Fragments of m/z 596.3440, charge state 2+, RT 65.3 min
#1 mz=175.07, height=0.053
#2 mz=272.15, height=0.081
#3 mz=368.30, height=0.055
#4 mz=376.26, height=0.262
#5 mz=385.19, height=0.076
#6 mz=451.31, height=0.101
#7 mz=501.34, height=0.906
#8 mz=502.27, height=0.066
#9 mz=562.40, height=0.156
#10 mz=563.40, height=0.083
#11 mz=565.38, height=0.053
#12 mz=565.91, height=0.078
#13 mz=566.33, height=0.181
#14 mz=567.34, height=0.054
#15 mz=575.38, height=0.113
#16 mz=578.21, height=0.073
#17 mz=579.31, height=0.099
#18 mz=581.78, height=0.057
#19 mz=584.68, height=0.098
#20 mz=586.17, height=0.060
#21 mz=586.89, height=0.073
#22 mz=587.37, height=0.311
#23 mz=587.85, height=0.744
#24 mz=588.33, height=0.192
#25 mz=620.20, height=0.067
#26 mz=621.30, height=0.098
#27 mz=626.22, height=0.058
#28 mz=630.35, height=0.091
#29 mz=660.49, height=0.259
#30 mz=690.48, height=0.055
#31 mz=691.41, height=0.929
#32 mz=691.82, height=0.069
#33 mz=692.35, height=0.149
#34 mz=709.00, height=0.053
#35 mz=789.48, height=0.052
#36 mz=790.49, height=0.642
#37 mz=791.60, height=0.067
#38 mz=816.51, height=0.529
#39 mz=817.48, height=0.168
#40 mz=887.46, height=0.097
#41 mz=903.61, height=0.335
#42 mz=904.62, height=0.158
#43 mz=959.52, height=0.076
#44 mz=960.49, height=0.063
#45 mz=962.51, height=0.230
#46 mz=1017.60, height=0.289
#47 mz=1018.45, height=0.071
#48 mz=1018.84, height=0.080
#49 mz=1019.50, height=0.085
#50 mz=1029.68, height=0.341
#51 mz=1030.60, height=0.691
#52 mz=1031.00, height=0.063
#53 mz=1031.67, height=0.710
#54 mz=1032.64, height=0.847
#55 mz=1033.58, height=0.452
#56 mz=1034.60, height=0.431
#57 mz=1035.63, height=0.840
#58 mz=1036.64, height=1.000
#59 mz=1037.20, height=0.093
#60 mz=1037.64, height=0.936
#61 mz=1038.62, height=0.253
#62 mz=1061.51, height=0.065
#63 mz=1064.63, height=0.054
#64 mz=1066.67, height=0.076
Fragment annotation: 175.07: y1, 272.15: y2-NH3, 376.26: b1, 385.19: y3-NH3, 501.34: y4, 502.27: y4 M+1, 562.40: b2, 587.37: precursor-H2O++, 630.35: y5, 691.41: b3, 790.49: b4, 791.60: b4 M+1, 816.51: y6, 817.48: y6 M+1, 903.61: b5, 904.62: b5 M+1, 1017.60: b6, 1018.45: b6 M+1
Rank 1: [+304.2071]-AWEVINR (confidence 0.99)
Calculated mass: 1190.6732 Da | Mass error: +0.2 ppm | Explained intensity: 33% | Bond coverage: 6 of 6 | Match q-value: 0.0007 | Stretches of unproven order: none

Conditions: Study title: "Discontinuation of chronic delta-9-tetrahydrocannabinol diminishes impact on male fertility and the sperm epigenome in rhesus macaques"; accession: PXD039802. organism=Macaca mulatta. Experimental condition: run type: fraction series; material: seminal fluid; mixed conditions: pre-THC, moderate THC, heavy THC and post-discontinuation samples plus pooled reference. Proteins were cut into peptides with trypsin. Tandem mass spectra were obtained on Orbitrap Fusion. Fragment m/z values are accurate only to about 0.5.